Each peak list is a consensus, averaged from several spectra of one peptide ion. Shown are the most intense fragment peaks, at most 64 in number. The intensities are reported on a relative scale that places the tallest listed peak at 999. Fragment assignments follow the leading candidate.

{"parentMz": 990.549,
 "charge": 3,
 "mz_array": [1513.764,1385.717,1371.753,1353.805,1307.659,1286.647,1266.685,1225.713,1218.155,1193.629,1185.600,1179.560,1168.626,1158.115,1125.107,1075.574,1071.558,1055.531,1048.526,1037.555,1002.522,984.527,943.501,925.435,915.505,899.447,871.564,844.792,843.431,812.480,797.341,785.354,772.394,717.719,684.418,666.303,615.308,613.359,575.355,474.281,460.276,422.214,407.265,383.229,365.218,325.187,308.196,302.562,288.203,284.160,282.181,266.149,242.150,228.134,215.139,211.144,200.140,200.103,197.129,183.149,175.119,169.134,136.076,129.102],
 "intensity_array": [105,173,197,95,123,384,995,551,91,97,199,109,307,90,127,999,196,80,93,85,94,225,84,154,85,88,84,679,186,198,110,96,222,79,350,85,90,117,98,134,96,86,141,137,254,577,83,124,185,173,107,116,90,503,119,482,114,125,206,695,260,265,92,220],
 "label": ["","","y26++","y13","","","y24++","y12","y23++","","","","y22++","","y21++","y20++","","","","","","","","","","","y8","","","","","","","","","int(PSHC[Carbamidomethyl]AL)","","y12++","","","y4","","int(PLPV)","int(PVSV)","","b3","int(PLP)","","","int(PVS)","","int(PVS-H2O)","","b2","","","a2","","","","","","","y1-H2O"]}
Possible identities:
  [Carbamyl]-ALPLPVSVPSHC[Carbamidomethyl]ALMKPAADKLAVELAK | 0.90
Mods: carbamylation on the N-terminus and carbamidomethylation on C12
Elemental formula: C133H225N35O37S2
Share of listed intensity explained: 43%
Protein match: Malonyl CoA-acyl carrier protein transacylase (fabD, P0AAI9)
Location: 191-218
Protein's organism: Escherichia coli
Stretches of unproven order: A1-L2, P9-M15, P17-D20, K21-V24, E25-K28

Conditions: Species: Escherichia coli. Precursor fragmentation: HCD.